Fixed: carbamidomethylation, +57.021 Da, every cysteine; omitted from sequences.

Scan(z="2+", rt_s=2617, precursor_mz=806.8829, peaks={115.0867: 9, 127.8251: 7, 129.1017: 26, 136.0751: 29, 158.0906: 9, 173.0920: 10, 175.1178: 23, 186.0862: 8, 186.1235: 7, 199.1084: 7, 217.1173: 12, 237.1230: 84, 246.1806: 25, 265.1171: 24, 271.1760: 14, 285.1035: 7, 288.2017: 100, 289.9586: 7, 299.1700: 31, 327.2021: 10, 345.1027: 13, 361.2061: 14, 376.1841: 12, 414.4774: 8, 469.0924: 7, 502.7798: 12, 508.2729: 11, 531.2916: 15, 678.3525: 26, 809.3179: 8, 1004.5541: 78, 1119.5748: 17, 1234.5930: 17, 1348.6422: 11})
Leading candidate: TYNDDPTKFQDLR [confident]
Mods: none
Mass error: -1.0 ppm
Bond coverage: 8 of 12
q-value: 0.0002
Labelled peaks:
288.2017 y(2)
237.1230 a(2)
1004.5541 y(8)
136.0751 Y immonium
678.3525 y(5)
265.1171 b(2)
175.1178 y(1)
1234.5930 y(10)
1119.5748 y(9)
531.2916 y(4)
271.1760 y(2)-NH3
345.1027 internal NDD
502.7798 y(8)++
1348.6422 y(11)
327.2021 internal PTK
158.0906 y(1)-NH3
199.1084 internal PT

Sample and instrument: The proteins were cleaved with trypsin. For these measurements the instrument was Q Exactive and fragmentation was done by HCD.